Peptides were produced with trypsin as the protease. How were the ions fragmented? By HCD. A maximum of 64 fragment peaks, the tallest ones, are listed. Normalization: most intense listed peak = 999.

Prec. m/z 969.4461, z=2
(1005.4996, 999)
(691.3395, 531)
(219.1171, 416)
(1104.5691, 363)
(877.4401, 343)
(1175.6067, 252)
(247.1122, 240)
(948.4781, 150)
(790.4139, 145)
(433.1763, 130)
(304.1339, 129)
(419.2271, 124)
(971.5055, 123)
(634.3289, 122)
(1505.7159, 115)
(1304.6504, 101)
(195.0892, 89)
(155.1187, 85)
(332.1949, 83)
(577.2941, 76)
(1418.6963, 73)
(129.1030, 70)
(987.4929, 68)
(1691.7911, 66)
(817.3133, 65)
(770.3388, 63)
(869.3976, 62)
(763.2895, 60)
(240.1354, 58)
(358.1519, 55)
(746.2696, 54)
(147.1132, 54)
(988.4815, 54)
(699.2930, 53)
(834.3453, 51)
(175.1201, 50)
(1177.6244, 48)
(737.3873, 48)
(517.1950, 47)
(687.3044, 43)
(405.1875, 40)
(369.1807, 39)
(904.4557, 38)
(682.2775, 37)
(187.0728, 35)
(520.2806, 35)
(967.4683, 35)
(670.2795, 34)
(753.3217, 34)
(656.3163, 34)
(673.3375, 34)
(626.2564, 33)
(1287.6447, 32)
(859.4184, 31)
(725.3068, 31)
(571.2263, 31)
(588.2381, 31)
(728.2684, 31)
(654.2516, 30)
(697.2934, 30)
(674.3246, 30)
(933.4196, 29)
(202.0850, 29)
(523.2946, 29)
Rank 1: M(+15.99)VGESNEAVGASVGGGTSGQK (confidence 99%)
Elemental formula: C76H128N24O33S | Theoretical neutral mass: 1936.8796 Da | Share of listed intensity explained: 78% | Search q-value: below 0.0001 | Order not fixed by the main ion series: M1-V2, G16-T17, G19-Q20
Labelled peaks: 1005.4996 = y12; 691.3395 = y8; 219.1171 = a2; 1104.5691 = y13; 877.4401 = y10; 1175.6067 = y14; 247.1122 = b2; 948.4781 = y11; 790.4139 = y9; 433.1763 = b4; 304.1339 = b3; 419.2271 = y4; 1505.7159 = y17; 1304.6504 = y15; 332.1949 = y3; 577.2941 = y6; 1418.6963 = y16; 129.1030 = y1-18; 987.4929 = y12-18; 1691.7911 = y19; 817.3133 = b8-17; 770.3388 = b8-64; 869.3976 = b9-64; 763.2895 = b7; 240.1354 = b3-64; 746.2696 = b7-17; 147.1132 = y1; 988.4815 = y12-17; 699.2930 = b7-64; 369.1807 = b4-64; 187.0728 = int GE; 202.0850 = int SN